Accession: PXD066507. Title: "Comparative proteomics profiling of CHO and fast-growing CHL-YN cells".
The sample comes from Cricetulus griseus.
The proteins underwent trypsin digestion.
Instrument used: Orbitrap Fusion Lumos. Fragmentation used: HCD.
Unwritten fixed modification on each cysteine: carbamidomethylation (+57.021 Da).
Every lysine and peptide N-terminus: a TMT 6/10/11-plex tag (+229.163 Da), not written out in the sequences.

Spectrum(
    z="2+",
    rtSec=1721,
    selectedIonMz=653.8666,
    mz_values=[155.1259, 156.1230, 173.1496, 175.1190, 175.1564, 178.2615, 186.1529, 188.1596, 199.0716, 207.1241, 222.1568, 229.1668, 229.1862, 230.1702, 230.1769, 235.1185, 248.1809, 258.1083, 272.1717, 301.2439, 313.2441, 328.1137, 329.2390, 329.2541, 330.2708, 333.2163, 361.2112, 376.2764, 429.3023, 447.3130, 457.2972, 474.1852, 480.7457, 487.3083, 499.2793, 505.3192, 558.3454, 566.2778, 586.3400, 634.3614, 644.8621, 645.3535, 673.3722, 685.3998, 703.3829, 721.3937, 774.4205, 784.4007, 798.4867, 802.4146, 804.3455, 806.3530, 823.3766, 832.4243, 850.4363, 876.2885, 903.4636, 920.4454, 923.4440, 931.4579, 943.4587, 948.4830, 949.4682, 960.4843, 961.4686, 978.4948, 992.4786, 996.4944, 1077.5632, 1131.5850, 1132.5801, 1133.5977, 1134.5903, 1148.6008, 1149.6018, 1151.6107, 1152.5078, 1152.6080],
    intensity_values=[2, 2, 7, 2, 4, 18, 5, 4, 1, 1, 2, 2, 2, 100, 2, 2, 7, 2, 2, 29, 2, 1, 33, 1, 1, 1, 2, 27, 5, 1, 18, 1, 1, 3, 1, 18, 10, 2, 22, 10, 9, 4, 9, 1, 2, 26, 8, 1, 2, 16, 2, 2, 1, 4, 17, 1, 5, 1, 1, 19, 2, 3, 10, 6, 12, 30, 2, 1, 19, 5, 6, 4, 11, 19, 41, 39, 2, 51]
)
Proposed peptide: VQESEEK (near certain)
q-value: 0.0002
Assignments: cleaved tag at 230.1702 | QE internal at 258.1083 | a1 at 301.2439 | b1 at 329.2390 | y1 at 376.2764 | a2 at 429.3023 | b2 at 457.2972 | QESE internal at 474.1852 | y6-H2O^2+ at 480.7457 | y2-H2O at 487.3083 | y2 at 505.3192 | a3 at 558.3454 | b3 at 586.3400 | y3 at 634.3614 | parent-H2O^2+ at 644.8621 | parent-NH3^2+ at 645.3535 | b4 at 673.3722 | y4-H2O at 703.3829 | y4 at 721.3937 | a5 at 774.4205 | b5-H2O at 784.4007 | b5 at 802.4146 | y5-H2O at 832.4243 | y5 at 850.4363 | a6 at 903.4636 | b6 at 931.4579 | y6-H2O at 960.4843 | y6-NH3 at 961.4686 | y6 at 978.4948